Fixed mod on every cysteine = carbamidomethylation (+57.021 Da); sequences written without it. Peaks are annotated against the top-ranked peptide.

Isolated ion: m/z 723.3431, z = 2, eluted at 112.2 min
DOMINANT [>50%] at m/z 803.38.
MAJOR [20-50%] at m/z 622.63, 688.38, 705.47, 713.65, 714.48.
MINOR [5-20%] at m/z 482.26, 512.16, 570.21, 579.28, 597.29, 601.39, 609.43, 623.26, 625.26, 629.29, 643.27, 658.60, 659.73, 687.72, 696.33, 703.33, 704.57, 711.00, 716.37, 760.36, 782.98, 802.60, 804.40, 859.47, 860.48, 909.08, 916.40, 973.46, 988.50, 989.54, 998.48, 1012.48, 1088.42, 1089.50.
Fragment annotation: 482.26 y4, 512.16 b5-H2O, 601.39 y11^2, 625.26 b6-H2O, 629.29 y5, 643.27 b6, 714.48 precursor-H2O^2, 716.37 y6, 803.38 y7, 804.40 y7 isotope, 916.40 y8, 973.46 y9, 1088.42 y10, 1089.50 y10 isotope
ID: EDIN(deam)GISSFTFSK
Confidence in the match: 0.99
Alternative assignments: none
Chemical formula: C64H96N14O24
Monoisotopic mass: 1444.6722 Da
Precursor error: -0.4 ppm
Backbone bonds with an ion: 8 of 12
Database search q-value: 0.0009
Residues the ladder does not order: E1-D2, T10-K13

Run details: Sample from Magallana gigas. Experimental condition: material: gill mitochondria; extract: phosphoprotein-enriched mitochondrial proteins. Digestion enzyme: trypsin. Fragmentation: CID. The fragment scans are low resolution (about ±0.5 m/z).